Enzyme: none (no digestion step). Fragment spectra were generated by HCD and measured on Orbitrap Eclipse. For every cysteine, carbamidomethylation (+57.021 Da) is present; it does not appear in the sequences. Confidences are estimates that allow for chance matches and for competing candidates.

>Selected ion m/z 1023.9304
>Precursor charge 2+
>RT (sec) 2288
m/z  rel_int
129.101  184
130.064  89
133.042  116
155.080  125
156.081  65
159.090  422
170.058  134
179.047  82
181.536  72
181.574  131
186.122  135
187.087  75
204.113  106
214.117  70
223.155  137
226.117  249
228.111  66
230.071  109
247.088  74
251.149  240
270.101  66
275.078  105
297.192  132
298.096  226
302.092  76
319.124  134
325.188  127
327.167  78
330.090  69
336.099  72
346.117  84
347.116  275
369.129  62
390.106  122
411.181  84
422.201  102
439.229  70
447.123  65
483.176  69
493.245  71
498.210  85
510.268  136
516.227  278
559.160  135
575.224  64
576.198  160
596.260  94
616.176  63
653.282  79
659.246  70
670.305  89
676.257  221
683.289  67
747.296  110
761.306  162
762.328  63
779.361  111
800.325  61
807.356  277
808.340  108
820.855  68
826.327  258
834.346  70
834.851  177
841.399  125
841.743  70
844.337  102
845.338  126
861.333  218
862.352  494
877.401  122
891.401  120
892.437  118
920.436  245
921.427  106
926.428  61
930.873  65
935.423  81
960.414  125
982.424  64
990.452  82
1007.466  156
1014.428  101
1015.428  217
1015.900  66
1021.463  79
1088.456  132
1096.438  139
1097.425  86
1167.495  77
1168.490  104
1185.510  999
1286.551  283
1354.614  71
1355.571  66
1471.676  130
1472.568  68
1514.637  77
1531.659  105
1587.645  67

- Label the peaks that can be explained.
  y1 +C	179.047
y4 +HLS	516.227
y5 +C	676.257
y6 +A	747.296
y7 +N	861.333
y8 +V	960.414
y10 +GA	1088.456
y11 +P	1185.510
y12 +T	1286.551
y14 +GK	1471.676
b2 +WC	347.116
b4 +ND	576.198
b6 +GK	761.306
b7 +T	862.352
b14	1531.659
b15++ +H	834.851
b16++ +L	891.401
y4-H2O	498.210
y9-NH3	1014.428
y11-H2O	1167.495
y11-NH3	1168.490
b4-NH3	559.160
b5-NH3	616.176
b7-H2O	844.337
b7-NH3	845.338
b14-NH3	1514.637
b15-NH3++	826.327
a2	319.124
prec-NH3++	1015.428
int PG	155.080
int GK	186.122
int VN	214.117
int HL-CO	223.155
int PGA	226.117
int HL	251.149
int CH-CO	270.101
int CH	298.096
int PGAV	325.188
int TPGA	327.167
int NAC	346.117
int CND	390.106
int CHL	411.181
int PGAVN	439.229
int NACH	483.176
int PGAVNA	510.268
imm(C(cam))	133.042
imm(W)	159.090

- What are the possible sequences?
  WCNDGKTPGAVNACHLSC (prob. 0.99)

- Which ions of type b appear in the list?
  b2, b4, b6, b7, b14, b15 and b16.

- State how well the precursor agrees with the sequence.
  A theoretical m/z of 1023.9326 puts the error at -2.1 ppm.